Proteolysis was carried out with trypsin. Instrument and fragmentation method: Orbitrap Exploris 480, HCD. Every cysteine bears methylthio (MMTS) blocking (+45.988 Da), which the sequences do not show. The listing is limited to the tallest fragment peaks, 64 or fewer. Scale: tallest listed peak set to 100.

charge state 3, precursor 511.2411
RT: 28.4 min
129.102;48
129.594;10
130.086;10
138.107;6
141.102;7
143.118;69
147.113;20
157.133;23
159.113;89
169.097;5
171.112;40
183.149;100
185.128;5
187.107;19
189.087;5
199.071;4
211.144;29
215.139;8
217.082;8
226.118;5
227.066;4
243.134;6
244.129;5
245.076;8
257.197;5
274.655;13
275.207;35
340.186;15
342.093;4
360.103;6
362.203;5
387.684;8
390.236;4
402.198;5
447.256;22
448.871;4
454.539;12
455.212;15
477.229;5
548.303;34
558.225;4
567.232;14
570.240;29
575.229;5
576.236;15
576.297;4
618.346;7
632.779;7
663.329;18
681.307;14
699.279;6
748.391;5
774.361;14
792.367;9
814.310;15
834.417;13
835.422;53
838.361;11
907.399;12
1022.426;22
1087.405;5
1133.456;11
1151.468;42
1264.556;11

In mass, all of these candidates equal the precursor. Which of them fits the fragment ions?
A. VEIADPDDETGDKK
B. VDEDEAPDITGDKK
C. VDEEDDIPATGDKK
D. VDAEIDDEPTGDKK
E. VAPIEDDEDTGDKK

Best fit: E

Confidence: very high
Marked peaks: 129.102 = y1-H2O; 129.594 = y2-NH3++; 130.086 = y1-NH3; 138.107 = y2++; 141.102 = AP-CO internal; 143.118 = a2; 147.113 = y1; 169.097 = AP internal; 171.112 = b2; 183.149 = PI-CO internal; 187.107 = y3-NH3++; 189.087 = DT-CO internal; 199.071 = DT-H2O internal; 211.144 = PI internal; 215.139 = IE-CO internal; 217.082 = DT internal; 227.066 = ED-H2O internal; 243.134 = IE internal; 244.129 = DK internal; 245.076 = ED internal; 257.197 = y2-H2O; 274.655 = y5++; 275.207 = y2; 340.186 = PIE internal; 342.093 = EDD-H2O internal; 360.103 = EDD internal; 387.684 = y7-H2O++; 390.236 = y3; 402.198 = TGDK internal; 447.256 = y4; 454.539 = y12+++; 455.212 = PIED internal; 548.303 = y5; 567.232 = y10-H2O++; 570.240 = PIEDD internal; 576.236 = y10++; 632.779 = y11++; 663.329 = y6; 681.307 = y12++; 699.279 = PIEDDE internal; 774.361 = y7-H2O; 792.367 = y7; 907.399 = y8; 1022.426 = y9; 1133.456 = y10-H2O; 1151.468 = y10; 1264.556 = y11